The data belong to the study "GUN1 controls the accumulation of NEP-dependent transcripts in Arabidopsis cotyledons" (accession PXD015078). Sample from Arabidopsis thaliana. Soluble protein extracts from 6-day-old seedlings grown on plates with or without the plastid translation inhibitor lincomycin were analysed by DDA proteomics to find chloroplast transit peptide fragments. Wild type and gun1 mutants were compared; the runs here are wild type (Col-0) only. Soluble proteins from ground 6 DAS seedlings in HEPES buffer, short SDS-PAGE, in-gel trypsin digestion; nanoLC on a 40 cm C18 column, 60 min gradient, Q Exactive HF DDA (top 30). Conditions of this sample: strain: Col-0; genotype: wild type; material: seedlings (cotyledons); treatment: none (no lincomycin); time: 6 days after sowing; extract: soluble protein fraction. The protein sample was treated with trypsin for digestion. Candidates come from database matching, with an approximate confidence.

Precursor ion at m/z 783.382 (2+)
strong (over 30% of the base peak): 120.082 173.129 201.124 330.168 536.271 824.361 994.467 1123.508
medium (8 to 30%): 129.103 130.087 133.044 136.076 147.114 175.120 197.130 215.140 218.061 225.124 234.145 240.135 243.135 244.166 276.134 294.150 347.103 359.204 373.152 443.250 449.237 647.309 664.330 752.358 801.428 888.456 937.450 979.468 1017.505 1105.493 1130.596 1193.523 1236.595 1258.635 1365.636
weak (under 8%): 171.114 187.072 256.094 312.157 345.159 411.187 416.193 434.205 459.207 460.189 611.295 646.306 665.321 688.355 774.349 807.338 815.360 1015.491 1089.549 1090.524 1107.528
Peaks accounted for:
| m/z | ion |
|---|---|
| 147.114 | y1 +K |
| 234.145 | y2 +S |
| 449.237 | y4 +SQ |
| 536.271 | y5 +S |
| 664.330 | y6 +Q |
| 824.361 | y7 +C(cam) |
| 937.450 | y8 +L |
| 994.467 | y9 +G |
| 1123.508 | y10 +E |
| 1236.595 | y11 +L |
| 1365.636 | y12 +E |
| 201.124 | b2 +SI |
| 330.168 | b3 +E |
| 443.250 | b4 +L |
| 129.103 | y1-18 |
| 130.087 | y1-17 |
| 647.309 | y6-17 |
| 807.338 | y7-17 |
| 1105.493 | y10-18 |
| 312.157 | b3-18 |
| 173.129 | a2 |
| 171.114 | internal GL |
| 187.072 | internal EG |
| 215.140 | internal IE-28 |
| 225.124 | internal IE-18 |
| 243.135 | internal IE |
| 459.207 | internal GLC(cam)Q |
| 460.189 | internal EGLC(cam) |
| 133.044 | Imm-C(cam) |
Call: SIELEGLC(cam)QSSQSK (0.99)
Modified residues: carbamidomethylation on C8; Calculated monoisotopic mass: 1564.7403 Da; Matched intensity: 65%; Bonds covered: 11 of 13; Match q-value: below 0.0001; Measured neutral mass: 1564.749 Da; Order taken from the database: S1-I2, S11-Q12